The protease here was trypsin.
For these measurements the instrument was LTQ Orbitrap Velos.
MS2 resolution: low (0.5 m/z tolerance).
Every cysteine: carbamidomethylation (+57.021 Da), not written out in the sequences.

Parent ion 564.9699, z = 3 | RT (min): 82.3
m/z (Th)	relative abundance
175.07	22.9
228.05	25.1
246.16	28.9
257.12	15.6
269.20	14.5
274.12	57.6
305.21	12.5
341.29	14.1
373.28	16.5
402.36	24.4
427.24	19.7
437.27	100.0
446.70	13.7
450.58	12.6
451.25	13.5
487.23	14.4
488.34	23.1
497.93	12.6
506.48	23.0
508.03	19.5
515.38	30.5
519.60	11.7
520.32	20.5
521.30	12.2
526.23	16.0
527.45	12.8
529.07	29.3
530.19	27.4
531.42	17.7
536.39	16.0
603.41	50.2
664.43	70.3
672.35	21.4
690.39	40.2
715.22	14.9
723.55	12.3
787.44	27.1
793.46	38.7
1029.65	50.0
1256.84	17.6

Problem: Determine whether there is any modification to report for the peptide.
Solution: None.

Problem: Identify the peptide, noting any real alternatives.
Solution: INLFDSPLEVQYVR - 98%

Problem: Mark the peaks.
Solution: y1+ = 175.07 | b2+ = 228.05 | y2-NH3+ = 257.12 | y2+ = 274.12 | b3+ = 341.29 | y3+ = 437.27 | b4+ = 488.34 | b9-H2O++ = 506.48 | b9++ = 515.38 | y10++ or b5+ = 603.41 | y5+ = 664.43 | b6-H2O+ = 672.35 | b6+ = 690.39 | b7+ = 787.44 | y6+ = 793.46 | b9+ = 1029.65 | b11+ = 1256.84

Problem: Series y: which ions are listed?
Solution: y1, y2, y3, y5 and y6.

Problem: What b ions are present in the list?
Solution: b2, b3, b4, b6, b7, b9 and b11.

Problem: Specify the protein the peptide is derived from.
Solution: Hyaluronan and proteoglycan link protein 3 (JEQ12_007709, A0A835ZXX5), residues 236 to 249 (shared; other genes: 2).

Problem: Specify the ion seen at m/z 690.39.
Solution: Ion b6+ is the peak at m/z 690.39: the first 6 residues (INLFDS), charge 1+.